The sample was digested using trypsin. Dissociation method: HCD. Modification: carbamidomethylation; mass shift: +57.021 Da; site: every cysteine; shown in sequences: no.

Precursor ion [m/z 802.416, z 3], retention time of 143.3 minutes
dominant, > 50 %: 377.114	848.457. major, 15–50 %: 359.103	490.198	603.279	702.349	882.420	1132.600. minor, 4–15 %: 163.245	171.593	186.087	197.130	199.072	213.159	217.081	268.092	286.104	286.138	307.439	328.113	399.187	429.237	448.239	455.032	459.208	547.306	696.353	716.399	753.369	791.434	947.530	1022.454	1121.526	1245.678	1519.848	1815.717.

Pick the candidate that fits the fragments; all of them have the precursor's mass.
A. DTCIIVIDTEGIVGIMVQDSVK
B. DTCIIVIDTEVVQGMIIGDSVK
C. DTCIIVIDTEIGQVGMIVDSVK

The peptide is DTCIIVIDTEIGQVGMIVDSVK (C). The b and y ions that match come to 7 for A, 7 for B and 12 for C.

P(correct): 0.99
Assigned peaks: 848.46 [y8], 377.11 [b3], 1132.60 [y11], 603.28 [b5], 702.35 [b6], 359.10 [b3-H2O], 490.20 [b4], 791.43 [y7], 547.31 [y5], 448.24 [y4], 947.53 [y9], 429.24 [int. VIDT], 1245.68 [y12], 217.08 [b2], 459.21 [int. IDTE], 199.07 [b2-H2O], 213.16 [int. IV], 186.09 [int. GQ]